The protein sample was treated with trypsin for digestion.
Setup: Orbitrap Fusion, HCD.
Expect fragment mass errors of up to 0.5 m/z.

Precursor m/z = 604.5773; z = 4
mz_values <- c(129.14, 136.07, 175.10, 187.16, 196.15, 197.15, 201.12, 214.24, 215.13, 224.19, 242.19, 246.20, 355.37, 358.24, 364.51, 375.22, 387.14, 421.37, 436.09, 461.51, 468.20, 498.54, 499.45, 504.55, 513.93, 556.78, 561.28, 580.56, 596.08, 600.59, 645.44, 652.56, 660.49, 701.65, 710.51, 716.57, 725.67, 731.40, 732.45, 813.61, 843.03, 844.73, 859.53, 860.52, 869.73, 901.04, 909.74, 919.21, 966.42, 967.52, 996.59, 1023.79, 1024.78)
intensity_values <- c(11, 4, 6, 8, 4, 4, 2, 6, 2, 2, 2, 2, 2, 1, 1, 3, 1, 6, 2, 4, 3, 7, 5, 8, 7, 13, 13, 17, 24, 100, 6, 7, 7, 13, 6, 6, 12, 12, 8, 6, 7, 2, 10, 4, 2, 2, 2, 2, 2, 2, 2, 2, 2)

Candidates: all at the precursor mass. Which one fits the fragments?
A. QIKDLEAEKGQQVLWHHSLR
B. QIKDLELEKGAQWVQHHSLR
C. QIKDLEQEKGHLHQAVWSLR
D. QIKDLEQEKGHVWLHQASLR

QIKDLEQEKGHLHQAVWSLR (C).

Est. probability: 99%
What each peak is: 175.10 y1 | 375.22 y3 | 561.28 y4 | 660.49 y5 | 731.40 y6 | 859.53 y7 | 996.59 y8 | 652.56 y11++ | 716.57 y12++ | 725.67 y18+++ | 556.78 b9++ | 710.51 b12++ | 843.03 b14++ | 224.19 b2-H2O | 468.20 b4-NH3 | 701.65 b12-H2O++ | 860.52 y7 13C